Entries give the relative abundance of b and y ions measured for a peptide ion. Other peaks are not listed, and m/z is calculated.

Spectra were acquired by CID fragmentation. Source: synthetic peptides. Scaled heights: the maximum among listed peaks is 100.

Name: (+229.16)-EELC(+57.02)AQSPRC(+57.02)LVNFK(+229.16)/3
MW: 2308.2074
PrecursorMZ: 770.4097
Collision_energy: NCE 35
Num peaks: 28
359.213 28 b1
376.276 34 y1
488.255 52 b2
505.289 3 y6^2
523.344 28 y2
583.339 3 y7^2
601.339 31 b3
631.866 41 y8^2
637.387 62 y3
650.829 38 b9^2
675.382 24 y9^2
730.845 14 b10^2
736.456 34 y4
739.411 10 y10^2
787.387 10 b11^2
832.407 24 b5
836.921 7 b12^2
849.540 28 y5
854.945 38 y12^2
893.943 28 b13^2
911.487 34 y13^2
960.466 34 b6
967.477 45 b14^2
976.008 100 y14^2
1009.570 21 y6
1047.498 52 b7
1262.724 3 y8
1672.835 3 b12

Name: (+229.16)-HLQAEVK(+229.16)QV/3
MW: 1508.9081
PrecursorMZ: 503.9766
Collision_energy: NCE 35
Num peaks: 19
246.145 8 y2
304.690 19 b3^2
340.208 17 b4^2
351.739 2 y4^2
367.229 6 b1
404.729 92 b5^2
416.260 6 y5^2
451.779 6 y6^2
454.264 47 b6^2
480.313 9 b2
603.403 32 y3
608.372 6 b3
632.893 100 b7^2
679.409 4 b4
696.922 6 b8^2
702.471 11 y4
808.451 6 b5
831.514 4 y5
902.551 4 y6

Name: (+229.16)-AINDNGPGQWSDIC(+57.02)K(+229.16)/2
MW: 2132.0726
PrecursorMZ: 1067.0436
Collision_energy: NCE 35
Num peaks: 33
301.207 3 b1
376.276 26 y1
414.291 10 b2
528.334 13 b3
536.306 27 y2
643.361 100 b4
649.390 64 y3
660.334 4 y9^2
688.845 5 y10^2
745.867 11 y11^2
757.404 31 b5
764.417 20 y4
803.380 2 y12^2
814.426 19 b6
851.449 40 y5
860.402 4 y13^2
911.478 10 b7
968.500 14 b8
1037.529 55 y6
1096.558 22 b9
1165.587 5 y7
1222.609 6 y8
1282.638 15 b10
1319.661 34 y9
1369.670 5 b11
1376.683 37 y10
1484.697 48 b12
1490.726 72 y11
1597.781 11 b13
1605.753 6 y12
1719.796 13 y13
1757.811 6 b14
1832.880 5 y14

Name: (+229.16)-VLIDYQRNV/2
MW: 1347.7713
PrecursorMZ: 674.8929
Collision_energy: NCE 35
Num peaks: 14
329.239 36 b1
388.230 2 y3
442.323 36 b2
516.289 3 y4
555.407 31 b3
559.332 16 b7^2
616.353 37 b8^2
670.434 6 b4
679.352 100 y5
794.379 13 y6
833.497 8 b5
907.463 13 y7
961.556 8 b6
1020.547 28 y8

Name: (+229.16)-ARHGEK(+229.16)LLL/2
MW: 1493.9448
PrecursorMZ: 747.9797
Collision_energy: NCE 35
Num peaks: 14
301.207 2 b1
457.308 9 b2
519.829 1 y7^2
569.348 22 b6^2
594.367 3 b3
597.880 3 y8^2
625.890 45 b7^2
651.389 5 b4
682.432 100 b8^2
715.528 55 y4
780.431 19 b5
844.570 2 y5
901.592 7 y6
1038.651 20 y7

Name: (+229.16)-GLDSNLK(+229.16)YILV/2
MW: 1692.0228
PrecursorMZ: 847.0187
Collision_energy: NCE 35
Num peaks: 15
287.192 2 b1
400.276 2 b2
515.303 29 b3
593.863 23 b7^2
602.335 2 b4
675.395 58 b8^2
716.378 5 b5
731.937 75 b9^2
788.479 100 b10^2
829.462 6 b6
864.576 3 y5
977.660 2 y6
1091.703 1 y7
1178.735 24 y8
1293.762 3 y9

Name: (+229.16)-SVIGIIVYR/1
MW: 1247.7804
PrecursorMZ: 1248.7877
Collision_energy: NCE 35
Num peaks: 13
416.271 15 b2
437.251 2 y3
529.355 23 b3
550.335 2 y4
586.376 59 b4
663.419 2 y5
699.460 88 b5
720.440 4 y6
812.544 100 b6
833.524 4 y7
911.613 97 b7
932.593 5 y8
1074.676 49 b8

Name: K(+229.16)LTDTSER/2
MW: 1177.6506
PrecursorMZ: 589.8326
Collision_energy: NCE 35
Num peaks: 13
175.119 4 y1
391.194 1 y3
411.204 1 y7^2
471.349 11 b2
492.241 100 y4
502.777 2 b7^2
572.397 20 b3
607.268 3 y5
687.424 93 b4
708.316 3 y6
788.472 8 b5
875.504 4 b6
1004.546 18 b7

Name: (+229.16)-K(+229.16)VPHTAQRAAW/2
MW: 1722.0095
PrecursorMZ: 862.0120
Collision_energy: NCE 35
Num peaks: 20
503.272 5 y4
511.332 5 b5^2
546.850 5 b6^2
587.428 66 b1
610.879 7 b7^2
631.331 5 y5
686.497 49 b2
688.930 24 b8^2
702.368 19 y6
724.449 24 b9^2
759.967 53 b10^2
783.549 22 b3
803.416 18 y7
920.608 8 b4
940.475 6 y8
1021.656 7 b5
1037.528 100 y9
1092.693 5 b6
1136.596 27 y10
1220.752 3 b7

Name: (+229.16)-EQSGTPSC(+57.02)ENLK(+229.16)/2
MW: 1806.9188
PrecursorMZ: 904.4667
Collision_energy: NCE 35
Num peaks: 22
359.213 18 b1
376.276 28 y1
487.271 16 b2
489.360 13 y2
490.258 4 y6^2
574.303 16 b3
589.308 4 y8^2
603.403 23 y3
631.325 13 b4
732.445 69 y4
829.425 12 b6
892.476 6 y5
916.457 5 b7
979.508 6 y6
1076.488 100 b8
1177.608 9 y8
1205.531 20 b9
1234.630 14 y9
1319.573 14 b10
1321.662 18 y10
1432.658 20 b11
1449.720 9 y11

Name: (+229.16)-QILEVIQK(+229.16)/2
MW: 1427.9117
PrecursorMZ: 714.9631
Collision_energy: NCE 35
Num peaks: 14
358.229 95 b1
358.747 16 y4^2
376.276 43 y1
471.313 91 b2
504.334 65 y2
584.397 83 b3
617.418 86 y3
716.487 1 y4
812.508 82 b5
845.529 70 y5
925.592 54 b6
958.613 100 y6
1053.651 28 b7
1071.698 79 y7

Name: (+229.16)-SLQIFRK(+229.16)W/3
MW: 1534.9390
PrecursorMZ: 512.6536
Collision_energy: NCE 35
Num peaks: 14
205.097 9 y1
317.202 13 b1
359.732 4 y3^2
430.286 35 b2
433.266 9 y4^2
487.803 35 b6^2
489.808 22 y5^2
553.837 9 y6^2
558.345 100 b3
562.355 78 y2
610.379 30 y7^2
666.432 9 b7^2
671.429 61 b4
818.497 9 b5